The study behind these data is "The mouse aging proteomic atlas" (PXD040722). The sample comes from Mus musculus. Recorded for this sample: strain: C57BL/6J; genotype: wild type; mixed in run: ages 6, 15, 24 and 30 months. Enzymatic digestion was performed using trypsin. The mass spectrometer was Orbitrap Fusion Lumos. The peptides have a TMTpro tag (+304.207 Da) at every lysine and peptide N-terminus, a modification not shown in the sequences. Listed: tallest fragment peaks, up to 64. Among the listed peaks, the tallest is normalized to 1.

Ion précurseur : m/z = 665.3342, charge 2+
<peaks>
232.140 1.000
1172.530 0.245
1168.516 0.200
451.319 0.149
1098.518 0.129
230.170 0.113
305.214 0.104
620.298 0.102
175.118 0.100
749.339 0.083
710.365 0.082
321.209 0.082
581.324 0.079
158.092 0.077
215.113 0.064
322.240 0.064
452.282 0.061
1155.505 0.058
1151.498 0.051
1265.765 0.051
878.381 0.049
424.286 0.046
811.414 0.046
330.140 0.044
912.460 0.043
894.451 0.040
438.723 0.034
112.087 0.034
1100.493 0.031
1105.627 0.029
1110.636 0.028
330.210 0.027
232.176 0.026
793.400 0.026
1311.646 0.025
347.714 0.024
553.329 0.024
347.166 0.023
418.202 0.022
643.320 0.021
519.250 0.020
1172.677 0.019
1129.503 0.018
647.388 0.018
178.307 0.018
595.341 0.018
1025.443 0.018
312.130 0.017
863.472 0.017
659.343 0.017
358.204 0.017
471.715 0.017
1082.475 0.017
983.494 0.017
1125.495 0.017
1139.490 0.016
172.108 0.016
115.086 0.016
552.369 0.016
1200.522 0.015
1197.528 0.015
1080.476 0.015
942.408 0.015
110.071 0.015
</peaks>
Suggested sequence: no confident match
Precursor neutral mass: 1328.654 Da